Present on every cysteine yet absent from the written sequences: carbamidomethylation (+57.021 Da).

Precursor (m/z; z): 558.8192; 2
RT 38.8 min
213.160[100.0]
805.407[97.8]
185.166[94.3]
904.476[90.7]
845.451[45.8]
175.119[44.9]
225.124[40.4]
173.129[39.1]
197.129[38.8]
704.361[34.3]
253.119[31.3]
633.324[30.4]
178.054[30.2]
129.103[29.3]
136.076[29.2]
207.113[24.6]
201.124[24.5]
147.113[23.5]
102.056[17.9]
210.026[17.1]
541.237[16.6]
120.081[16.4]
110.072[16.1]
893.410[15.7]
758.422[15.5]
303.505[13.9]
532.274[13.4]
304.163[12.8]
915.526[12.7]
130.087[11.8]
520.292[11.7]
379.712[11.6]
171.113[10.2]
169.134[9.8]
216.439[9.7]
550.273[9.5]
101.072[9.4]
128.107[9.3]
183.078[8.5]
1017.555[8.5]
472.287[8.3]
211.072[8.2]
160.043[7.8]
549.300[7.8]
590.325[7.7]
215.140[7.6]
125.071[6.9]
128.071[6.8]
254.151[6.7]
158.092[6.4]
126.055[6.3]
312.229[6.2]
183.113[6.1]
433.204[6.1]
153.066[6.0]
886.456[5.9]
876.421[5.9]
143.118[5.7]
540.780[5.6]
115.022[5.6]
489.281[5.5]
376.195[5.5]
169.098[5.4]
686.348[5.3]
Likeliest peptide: VLVTATVEER
Estimated confidence: 0.99
Also possible: none in contention
Modifications: none; Precursor error: +4.7 ppm; Bond coverage: 9 of 9; Source protein: Ribonuclease PH (rph, A0ABT6TDC4); Location: 37-46; Observed mass: 1115.624 Da
Ion assignments: 213.160: b2+, 805.407: y7+, 185.166: a2+, 904.476: y8+, 175.119: y1+, 173.129: int. VT-CO, 704.361: y6+, 633.324: y5+, 201.124: int. VT, 102.056: immonium E, 532.274: y4+, 304.163: y2+, 1017.555: y9+, 158.092: y1-NH3+, 312.229: b3+, 183.113: int. VT-H2O, 433.204: y3+, 686.348: y6-H2O+

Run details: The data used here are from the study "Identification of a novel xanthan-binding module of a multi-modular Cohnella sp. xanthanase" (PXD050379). The specimen is from Cohnella sp. Enzyme used for proteolysis: trypsin. The instrument was Q Exactive HF, and the fragmentation method was HCD.